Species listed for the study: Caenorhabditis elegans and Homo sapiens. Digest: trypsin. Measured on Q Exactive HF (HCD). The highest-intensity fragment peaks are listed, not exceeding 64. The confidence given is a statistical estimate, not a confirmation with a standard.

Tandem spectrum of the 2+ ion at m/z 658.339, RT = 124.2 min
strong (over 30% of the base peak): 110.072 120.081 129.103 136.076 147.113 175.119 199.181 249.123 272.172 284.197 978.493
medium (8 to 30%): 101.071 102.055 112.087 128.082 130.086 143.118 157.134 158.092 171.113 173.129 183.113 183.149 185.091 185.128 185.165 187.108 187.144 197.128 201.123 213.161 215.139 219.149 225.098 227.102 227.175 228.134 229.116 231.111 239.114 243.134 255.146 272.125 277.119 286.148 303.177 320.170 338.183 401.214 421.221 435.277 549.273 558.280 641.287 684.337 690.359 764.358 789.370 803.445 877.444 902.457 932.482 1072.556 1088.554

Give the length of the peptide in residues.
Length: 11 residues.

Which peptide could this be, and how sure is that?
LSHTITFDEPR (high)

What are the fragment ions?
m/z 120.081: Imm-F
m/z 272.172: y2
m/z 110.072: Imm-H
m/z 175.119: y1
m/z 249.123: internal TF
m/z 978.493: y8
m/z 877.444: y7
m/z 201.123: b2
m/z 764.358: y6
m/z 215.139: internal TI
m/z 173.129: a2
m/z 401.214: y3
m/z 255.146: y2-NH3
m/z 102.055: Imm-E
m/z 225.098: internal SH
m/z 231.111: internal TF-H2O
m/z 549.273: y9-H2O²⁺
m/z 239.114: internal HT
m/z 197.128: internal TI-H2O
m/z 338.183: b3
m/z 158.092: y1-NH3
m/z 227.102: internal EP
m/z 187.144: internal TI-CO
m/z 112.087: Imm-R-NH3
m/z 421.221: b4-H2O
m/z 558.280: y9²⁺
m/z 183.113: b2-H2O
m/z 320.170: b3-H2O

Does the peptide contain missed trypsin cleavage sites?
No site was missed.

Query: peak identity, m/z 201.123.
The peak at m/z 201.123 is the ion b2, which here means the first 2 residues (LS), charge 1+.

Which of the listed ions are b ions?
b2 and b3.